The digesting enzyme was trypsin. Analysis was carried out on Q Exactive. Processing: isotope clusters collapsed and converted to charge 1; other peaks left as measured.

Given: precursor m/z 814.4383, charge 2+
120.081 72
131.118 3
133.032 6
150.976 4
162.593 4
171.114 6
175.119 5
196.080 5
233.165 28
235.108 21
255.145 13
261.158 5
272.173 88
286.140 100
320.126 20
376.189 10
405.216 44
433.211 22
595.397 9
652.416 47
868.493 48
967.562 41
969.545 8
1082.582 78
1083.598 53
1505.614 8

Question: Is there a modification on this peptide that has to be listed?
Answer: No reportable modification.

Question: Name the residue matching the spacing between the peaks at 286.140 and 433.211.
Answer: gap=147.071; residue=phenylalanine (F); residue mass=147.068

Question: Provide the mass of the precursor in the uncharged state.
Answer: 1626.862 Da; that is (m/z − 1.00728) times 2.

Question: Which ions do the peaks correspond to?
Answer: 120.081 Imm-F, 171.114 b2, 175.119 y1, 255.145 y2-NH3, 272.173 y2, 286.140 b3, 320.126 int. GDF, 376.189 int. DFI, 405.216 a4, 433.211 b4, 595.397 y5, 652.416 y6, 868.493 y8, 967.562 y9, 1082.582 y10

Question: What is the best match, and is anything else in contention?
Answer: IGDFIDVSEGPLIPR (prob. 0.99)

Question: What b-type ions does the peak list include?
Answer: b2, b3 and b4.

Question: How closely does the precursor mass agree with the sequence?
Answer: m/z (calc) = 814.4381; error = +0.2 ppm.

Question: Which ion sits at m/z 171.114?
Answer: You are looking at b2 at m/z 171.114, which corresponds to the first 2 residues (IG), charge 1+.